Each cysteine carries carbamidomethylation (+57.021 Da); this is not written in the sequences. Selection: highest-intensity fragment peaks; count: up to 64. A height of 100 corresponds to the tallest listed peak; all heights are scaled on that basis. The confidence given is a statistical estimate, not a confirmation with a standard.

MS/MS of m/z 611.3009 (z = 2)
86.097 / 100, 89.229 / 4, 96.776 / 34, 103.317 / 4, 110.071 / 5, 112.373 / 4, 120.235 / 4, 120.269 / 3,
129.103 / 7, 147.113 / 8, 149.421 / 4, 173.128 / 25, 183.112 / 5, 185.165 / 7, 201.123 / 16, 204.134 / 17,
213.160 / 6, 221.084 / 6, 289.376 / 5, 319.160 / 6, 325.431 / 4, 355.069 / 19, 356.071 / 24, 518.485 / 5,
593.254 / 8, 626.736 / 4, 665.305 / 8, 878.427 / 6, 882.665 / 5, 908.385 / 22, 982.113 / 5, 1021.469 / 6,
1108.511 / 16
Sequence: ISLNENCMLK - 0.99
Mass error: -1.7 ppm | Matched intensity: 53% | Cleavages seen: 5 of 9 | Taxon: Bacillus subtilis
Ion assignments: 147.11 = y(1) | 665.31 = y(5) | 908.39 = y(7) | 1021.47 = y(8) | 1108.51 = y(9) | 201.12 = b(2) | 129.10 = y(1)-H2O | 183.11 = b(2)-H2O | 173.13 = a(2) | 86.10 = imm. L/I

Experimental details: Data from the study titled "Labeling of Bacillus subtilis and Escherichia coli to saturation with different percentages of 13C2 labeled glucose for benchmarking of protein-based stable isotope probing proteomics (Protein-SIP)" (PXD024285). The study's record names Escherichia coli and Bacillus subtilis subsp. subtilis 6051-HGW. Digestion enzyme: trypsin. Acquisition: HCD on Q Exactive Plus.